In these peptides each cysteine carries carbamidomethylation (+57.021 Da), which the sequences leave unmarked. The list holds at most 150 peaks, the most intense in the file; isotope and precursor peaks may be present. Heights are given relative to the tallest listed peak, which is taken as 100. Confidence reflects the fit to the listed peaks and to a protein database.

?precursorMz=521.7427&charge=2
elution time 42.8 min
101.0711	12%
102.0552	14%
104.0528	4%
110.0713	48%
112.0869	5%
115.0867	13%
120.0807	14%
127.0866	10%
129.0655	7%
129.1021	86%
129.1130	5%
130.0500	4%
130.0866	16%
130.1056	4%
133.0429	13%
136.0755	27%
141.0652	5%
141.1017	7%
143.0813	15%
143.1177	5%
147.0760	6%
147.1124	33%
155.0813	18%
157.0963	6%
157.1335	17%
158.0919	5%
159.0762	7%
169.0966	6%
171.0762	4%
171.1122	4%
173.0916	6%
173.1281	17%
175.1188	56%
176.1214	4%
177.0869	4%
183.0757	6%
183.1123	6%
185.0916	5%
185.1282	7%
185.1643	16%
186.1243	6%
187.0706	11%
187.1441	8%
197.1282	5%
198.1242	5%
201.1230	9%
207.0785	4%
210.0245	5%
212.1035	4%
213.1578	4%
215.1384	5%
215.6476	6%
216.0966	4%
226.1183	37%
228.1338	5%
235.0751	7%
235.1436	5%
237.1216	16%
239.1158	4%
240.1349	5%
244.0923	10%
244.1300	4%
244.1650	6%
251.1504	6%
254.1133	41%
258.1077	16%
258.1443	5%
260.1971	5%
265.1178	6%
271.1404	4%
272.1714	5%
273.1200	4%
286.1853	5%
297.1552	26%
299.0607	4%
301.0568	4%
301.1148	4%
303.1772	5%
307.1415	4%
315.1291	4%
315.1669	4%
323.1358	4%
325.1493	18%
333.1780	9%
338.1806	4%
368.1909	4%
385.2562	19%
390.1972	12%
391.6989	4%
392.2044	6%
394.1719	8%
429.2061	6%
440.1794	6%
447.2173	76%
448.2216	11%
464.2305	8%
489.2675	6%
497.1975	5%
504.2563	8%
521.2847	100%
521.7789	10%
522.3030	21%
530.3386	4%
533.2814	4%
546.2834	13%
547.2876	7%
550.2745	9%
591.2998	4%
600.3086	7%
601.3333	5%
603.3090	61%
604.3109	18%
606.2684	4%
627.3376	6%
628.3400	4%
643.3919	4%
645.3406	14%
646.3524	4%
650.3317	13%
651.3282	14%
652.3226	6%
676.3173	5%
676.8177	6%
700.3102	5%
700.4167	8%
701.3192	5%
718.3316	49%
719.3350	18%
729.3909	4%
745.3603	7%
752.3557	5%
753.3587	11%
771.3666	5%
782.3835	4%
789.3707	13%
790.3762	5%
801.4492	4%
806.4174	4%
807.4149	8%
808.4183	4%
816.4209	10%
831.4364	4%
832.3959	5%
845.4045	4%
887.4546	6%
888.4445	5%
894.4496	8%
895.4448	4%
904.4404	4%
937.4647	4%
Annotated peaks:
mz,ion
147.1124,y1
333.1780,y3
390.1972,y4
447.2173,y5
546.2834,y6
603.3090,y7
718.3316,y8
789.3707,y9
183.0757,b2
254.1133,b3
325.1493,b4
440.1794,b5
497.1975,b6
129.1021,y1-18
130.0866,y1-17
258.1443,y2-18
315.1669,y3-18
429.2061,y5-18
771.3666,y9-18
307.1415,b4-18
155.0813,a2
226.1183,a3
297.1552,a4
244.0923,ADG internal
258.1077,AAD internal
271.1404,GVGG internal
301.1148,GGGE internal
315.1291,AADG internal
101.0711,imm Q
102.0552,imm E
448.2216,y5 isotope
547.2876,y6 isotope
604.3109,y7 isotope
719.3350,y8 isotope
790.3762,y9 isotope
Peptide call: [-17.0265]-QAAADGVGGGEK
Confidence: 0.99
Modified residues: cyclisation to pyroglutamate on the N-terminus | Calculated mass: 1041.4727 Da | Precursor error: -1.8 ppm | Matched intensity: 41% | Bonds covered: 9 of 11 | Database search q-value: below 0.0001 | Order taken from the database: Q1-A2, G10-E11

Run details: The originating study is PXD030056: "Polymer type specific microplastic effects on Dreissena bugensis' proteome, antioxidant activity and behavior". Species of origin: Dreissena rostriformis bugensis. Experimental condition: material: digestive gland. Peptides were produced with trypsin as the protease. Spectra from Q Exactive HF-X.